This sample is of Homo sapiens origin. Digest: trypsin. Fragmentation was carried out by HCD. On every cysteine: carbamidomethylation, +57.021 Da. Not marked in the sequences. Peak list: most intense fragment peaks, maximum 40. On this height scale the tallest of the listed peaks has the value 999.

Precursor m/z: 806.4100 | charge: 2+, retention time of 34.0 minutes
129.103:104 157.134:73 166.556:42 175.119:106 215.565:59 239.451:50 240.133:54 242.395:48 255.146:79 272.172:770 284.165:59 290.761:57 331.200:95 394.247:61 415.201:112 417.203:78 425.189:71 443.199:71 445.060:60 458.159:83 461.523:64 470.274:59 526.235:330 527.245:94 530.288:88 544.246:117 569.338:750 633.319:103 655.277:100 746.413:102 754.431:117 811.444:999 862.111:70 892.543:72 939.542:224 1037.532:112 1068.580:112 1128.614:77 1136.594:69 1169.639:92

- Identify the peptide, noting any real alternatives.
  [Gln->pyro-Glu]-QMSLTEKGGQPTVPR
Conf.: very strong, 99%

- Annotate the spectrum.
  175.119 -> y1; 272.172 -> y2; 569.338 -> y5; 754.431 -> y7; 811.444 -> y8; 939.542 -> y9; 470.274 -> y9²⁺; 1068.580 -> y10; 1169.639 -> y11; 443.199 -> b4; 544.246 -> b5; 255.146 -> y2-NH3; 425.189 -> b4-H2O; 526.235 -> b5-H2O; 655.277 -> b6-H2O; 415.201 -> a4